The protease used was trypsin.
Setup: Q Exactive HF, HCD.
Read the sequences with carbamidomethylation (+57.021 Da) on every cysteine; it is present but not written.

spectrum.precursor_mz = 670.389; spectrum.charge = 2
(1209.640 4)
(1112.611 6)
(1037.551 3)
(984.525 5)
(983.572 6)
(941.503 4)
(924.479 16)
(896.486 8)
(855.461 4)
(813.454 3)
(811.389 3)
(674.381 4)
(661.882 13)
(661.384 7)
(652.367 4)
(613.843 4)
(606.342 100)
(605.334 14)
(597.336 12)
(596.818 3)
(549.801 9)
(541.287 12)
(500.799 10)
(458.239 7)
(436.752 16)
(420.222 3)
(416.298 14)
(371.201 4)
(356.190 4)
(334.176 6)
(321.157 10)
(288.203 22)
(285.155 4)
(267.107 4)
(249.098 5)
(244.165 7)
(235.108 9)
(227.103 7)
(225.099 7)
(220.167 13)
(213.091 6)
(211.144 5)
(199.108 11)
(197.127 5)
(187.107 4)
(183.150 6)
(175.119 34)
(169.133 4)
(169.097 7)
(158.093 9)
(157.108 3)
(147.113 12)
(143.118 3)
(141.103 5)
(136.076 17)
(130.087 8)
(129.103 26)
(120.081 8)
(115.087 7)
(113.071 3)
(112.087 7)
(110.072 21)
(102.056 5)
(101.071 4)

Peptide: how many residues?
The peptide is 11 residues long.

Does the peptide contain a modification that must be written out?
No, none to report.

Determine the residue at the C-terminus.
Lysine, K.

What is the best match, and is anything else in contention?
LPEGLREELRK
Posterior probability: 99%
Runners-up: -

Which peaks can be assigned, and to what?
E immonium (102.056), R-NH3 immonium (112.087), y1-H2O (129.103), y1-NH3 (130.087), y1 (147.113), a2 (183.150), b2 (211.144), y3 (416.298), y8++ (500.799), b10++ (597.336), y10-NH3++ (605.334), y10++ (613.843), prec-H2O++ (661.384), prec-NH3++ (661.882), y5 (674.381), y6-NH3 (813.454), a8 (896.486), b8 (924.479), y8-NH3 (983.572), y9-NH3 (1112.611)

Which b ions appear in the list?
b2, b8 and b10.

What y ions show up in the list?
y1, y3, y5, y8 and y10.